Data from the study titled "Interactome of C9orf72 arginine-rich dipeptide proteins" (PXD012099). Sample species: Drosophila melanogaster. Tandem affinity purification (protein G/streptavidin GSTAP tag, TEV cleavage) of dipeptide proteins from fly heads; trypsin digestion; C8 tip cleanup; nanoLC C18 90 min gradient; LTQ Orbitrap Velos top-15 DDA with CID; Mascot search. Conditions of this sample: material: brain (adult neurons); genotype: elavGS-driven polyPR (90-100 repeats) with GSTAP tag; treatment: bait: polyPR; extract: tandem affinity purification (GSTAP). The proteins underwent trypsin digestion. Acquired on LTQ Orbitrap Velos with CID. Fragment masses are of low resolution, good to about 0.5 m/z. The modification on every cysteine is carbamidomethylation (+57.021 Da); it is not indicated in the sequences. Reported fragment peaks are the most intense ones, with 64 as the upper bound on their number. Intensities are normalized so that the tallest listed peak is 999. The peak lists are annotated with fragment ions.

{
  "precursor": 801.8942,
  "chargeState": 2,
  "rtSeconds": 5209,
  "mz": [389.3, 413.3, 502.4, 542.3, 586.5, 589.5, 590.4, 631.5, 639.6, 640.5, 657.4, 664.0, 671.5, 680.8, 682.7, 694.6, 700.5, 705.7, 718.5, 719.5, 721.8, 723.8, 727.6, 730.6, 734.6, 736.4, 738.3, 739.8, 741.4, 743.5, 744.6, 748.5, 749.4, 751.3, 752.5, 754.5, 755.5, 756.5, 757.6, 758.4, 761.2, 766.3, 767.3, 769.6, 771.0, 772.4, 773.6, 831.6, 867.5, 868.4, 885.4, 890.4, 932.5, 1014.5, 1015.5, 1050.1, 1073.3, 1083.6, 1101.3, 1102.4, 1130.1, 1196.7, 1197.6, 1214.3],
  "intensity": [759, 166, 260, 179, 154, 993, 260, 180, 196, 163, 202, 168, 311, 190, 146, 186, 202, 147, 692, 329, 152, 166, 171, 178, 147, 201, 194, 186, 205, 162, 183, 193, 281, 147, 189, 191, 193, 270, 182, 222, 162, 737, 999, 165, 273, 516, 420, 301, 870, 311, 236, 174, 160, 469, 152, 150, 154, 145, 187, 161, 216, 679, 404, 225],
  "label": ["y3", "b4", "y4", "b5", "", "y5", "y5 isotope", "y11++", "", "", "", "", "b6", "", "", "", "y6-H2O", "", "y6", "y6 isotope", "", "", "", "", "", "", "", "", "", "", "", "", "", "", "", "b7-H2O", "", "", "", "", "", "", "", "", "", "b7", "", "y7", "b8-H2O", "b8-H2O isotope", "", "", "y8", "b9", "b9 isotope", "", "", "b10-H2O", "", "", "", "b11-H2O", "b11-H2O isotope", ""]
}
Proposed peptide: (+27.99)-LAEAEETIESLNQK 0.90
Modifications: formylation on the N-terminus | Elemental formula: C67H111N17O28 | Theoretical neutral mass: 1601.7784 Da | Explained intensity: 47% | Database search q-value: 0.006 | Precursor neutral mass: 1601.774 Da | Order not shown by the fragments: L1-E3, N12-K14